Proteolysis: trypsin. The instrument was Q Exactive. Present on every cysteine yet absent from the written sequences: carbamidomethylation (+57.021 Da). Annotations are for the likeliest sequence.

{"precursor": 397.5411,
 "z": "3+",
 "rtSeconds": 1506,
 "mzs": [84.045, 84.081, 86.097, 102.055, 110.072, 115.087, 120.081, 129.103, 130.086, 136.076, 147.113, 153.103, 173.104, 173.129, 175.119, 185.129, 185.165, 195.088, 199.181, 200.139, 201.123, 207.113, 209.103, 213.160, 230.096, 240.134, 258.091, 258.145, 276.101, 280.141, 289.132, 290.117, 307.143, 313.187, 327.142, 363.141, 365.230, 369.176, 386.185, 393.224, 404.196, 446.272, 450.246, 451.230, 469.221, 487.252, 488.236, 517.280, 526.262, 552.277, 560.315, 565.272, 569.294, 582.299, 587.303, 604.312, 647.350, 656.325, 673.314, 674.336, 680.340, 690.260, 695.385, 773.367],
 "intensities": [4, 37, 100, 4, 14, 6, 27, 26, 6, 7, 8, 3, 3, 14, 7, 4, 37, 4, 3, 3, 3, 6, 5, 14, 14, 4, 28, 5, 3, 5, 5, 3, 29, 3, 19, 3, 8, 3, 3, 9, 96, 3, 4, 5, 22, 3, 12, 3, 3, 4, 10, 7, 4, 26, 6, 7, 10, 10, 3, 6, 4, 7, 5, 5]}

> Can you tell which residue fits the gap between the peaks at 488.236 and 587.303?
The step is 99.067; valine (V) has residue mass 99.068 and matches it.

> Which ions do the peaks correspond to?
147.113 y1 +K, 307.143 y2 +C, 404.196 y3 +P, 517.280 y4 +I, 604.312 y5 +S, 258.145 b2 +KE, 488.236 b4 +ET, 587.303 b5 +V, 674.336 b6 +S, 129.103 y1-H2O, 130.086 y1-NH3, 289.132 y2-H2O, 290.117 y2-NH3, 386.185 y3-H2O, 240.134 b2-H2O, 369.176 b3-H2O, 569.294 b5-H2O, 656.325 b6-H2O, 173.129 internal TV-CO, 201.123 internal TV, 230.096 internal PC-CO, 258.091 internal PC, 84.045 imm(E-H2O), 84.081 imm(K-NH3), 86.097 imm(L/I), 102.055 imm(E)

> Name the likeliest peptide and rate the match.
KEETVSIPCK
How sure: almost certain
Other possibilities: none

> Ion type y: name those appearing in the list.
y1, y2, y3, y4 and y5.